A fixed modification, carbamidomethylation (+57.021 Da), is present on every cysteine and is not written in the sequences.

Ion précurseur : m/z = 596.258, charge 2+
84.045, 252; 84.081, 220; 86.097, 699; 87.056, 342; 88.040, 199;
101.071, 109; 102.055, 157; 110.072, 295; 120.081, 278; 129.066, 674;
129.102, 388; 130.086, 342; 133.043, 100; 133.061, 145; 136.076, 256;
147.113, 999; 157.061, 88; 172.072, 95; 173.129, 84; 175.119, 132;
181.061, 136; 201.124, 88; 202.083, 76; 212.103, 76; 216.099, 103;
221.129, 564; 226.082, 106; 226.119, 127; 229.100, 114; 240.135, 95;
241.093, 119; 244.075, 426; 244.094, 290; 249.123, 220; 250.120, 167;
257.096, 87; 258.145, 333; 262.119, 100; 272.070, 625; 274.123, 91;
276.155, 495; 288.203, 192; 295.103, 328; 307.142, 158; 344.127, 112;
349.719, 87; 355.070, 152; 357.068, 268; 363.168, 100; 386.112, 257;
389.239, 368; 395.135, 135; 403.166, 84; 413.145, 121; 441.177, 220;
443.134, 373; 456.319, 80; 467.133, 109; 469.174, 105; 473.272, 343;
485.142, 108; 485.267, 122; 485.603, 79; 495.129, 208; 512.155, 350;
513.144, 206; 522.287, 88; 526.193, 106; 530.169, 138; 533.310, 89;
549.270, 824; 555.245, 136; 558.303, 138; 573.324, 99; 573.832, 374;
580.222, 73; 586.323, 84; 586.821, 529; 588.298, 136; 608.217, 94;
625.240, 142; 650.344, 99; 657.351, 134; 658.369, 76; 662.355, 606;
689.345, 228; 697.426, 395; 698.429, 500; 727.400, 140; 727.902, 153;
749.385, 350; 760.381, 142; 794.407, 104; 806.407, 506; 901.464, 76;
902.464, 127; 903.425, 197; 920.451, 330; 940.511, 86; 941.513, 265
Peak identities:
147.113	y1
276.155	y2
389.239	y3
549.270	y4
662.355	y5
749.385	y6
806.407	y7
920.451	y8
272.070	b2
386.112	b3
443.134	b4
530.169	b5
129.102	y1-H2O
130.086	y1-NH3
258.145	y2-H2O
903.425	y8-NH3
512.155	b5-H2O
513.144	b5-NH3
625.240	b6-H2O
84.045	a1
244.075	a2
403.166	internal CLE
84.081	imm K-NH3
86.097	imm L/I
87.056	imm N
101.071	imm Q
102.055	imm E
133.043	imm C(cam)
Putative IDs:
- (pyro)-QCNGSLCLEK (confidence 0.90)
Formula: C47H78N14O18S2 | Theoretical neutral mass: 1190.5060 Da | Protein: BCL11 transcription factor A (BCL11A, Q9H165) | Position in protein: 70-79
Probable second peptide in the scan: TFNEPGSPIVK [z=2] - b2 249.123, b3 363.168, y4 456.319, y7 697.426, y9 940.511

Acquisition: Sample organism: Homo sapiens. Recorded for this sample: strain: U2OS; treatment: hydroxyurea; time: 2 h; extract: His10-SUMO-2 conjugate purification (denaturing). Proteolysis was carried out with trypsin. Peptides were fragmented with HCD.